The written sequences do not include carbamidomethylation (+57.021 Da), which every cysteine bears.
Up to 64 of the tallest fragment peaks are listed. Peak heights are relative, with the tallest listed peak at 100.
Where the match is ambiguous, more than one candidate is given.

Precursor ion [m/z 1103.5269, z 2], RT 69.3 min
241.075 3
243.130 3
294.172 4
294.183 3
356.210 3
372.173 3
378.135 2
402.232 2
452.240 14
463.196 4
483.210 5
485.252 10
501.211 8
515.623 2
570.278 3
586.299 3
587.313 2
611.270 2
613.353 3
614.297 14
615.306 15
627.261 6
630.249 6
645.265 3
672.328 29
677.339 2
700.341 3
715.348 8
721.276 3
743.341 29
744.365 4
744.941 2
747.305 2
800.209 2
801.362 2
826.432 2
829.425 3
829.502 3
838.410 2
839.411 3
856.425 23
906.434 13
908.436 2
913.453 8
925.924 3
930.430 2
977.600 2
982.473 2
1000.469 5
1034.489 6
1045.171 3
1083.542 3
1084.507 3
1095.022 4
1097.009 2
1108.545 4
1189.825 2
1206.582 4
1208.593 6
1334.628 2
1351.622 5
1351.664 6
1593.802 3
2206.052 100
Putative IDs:
1) LEIEEELGSTAQYAGYSAFK: 99%
Mods: none
Chemical formula: C99H148N22O35
Error: -3.9 ppm
Share of listed intensity explained: 70%
Backbone bonds with an ion: 14 of 19
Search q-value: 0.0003
Precursor neutral mass: 2205.039 Da
Peptide ends: one end was not made by the enzyme
Order taken from the database: L1-E2, T10-A11, Y13-A14, S17-A18, F19-K20
Matched peaks:
294.183  y(2)
452.240  y(4)
615.306  y(5)
672.328  y(6)
906.434  y(8)
1034.489  y(9)
1206.582  y(11)
925.924  y(17)^2
982.473  y(18)^2
243.130  b(2)
356.210  b(3)
485.252  b(4)
614.297  b(5)
743.341  b(6)
856.425  b(7)
913.453  b(8)
1000.469  b(9)
838.410  b(7)-H2O
1083.542  b(10)-H2O
715.348  a(6)
1095.022  parent-NH3^2
2206.052  parent
372.173  internal EIE

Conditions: The proteins were cleaved with trypsin.